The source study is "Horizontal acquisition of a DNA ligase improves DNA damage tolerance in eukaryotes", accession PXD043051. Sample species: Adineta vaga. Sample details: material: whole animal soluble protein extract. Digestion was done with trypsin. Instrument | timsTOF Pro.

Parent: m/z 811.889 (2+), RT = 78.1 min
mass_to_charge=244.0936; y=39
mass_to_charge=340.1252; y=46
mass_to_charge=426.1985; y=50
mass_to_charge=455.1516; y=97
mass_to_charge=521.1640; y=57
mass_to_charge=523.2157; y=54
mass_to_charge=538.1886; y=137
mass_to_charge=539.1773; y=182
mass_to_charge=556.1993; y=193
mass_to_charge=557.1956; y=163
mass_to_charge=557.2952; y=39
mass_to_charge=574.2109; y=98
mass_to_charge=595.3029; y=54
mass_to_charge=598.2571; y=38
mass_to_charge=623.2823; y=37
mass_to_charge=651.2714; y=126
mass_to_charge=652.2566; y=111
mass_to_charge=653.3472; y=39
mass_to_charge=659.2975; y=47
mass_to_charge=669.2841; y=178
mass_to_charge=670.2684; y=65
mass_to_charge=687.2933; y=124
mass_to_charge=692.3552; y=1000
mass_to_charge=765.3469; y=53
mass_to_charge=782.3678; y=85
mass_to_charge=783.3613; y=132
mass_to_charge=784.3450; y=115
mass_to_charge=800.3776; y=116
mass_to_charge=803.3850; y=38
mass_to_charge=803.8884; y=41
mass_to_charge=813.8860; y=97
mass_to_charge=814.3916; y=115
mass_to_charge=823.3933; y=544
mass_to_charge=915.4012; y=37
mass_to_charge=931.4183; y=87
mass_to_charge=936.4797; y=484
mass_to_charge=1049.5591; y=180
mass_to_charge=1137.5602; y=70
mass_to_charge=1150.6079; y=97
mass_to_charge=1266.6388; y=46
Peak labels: 595.30 y4 | 692.36 y5 +P | 823.39 y6 +M | 936.48 y7 +L | 1049.56 y8 +I | 1150.61 y9 +T | 244.09 b2 +EN | 574.21 b5 +NDT | 687.29 b6 +I | 800.38 b7 +L | 931.42 b8 +M | 340.13 b3-H2O | 455.15 b4-H2O | 556.20 b5-H2O | 669.28 b6-H2O | 670.27 b6-NH3 | 782.37 b7-H2O | 659.30 a6
Rank 1: ENNDTILMPC(+57.02)LFR [0.99]
Matched intensity: 67%
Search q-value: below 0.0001
Precursor neutral mass: 1621.763 Da
Order taken from the database: E1-N2, N3-D4, C10-R13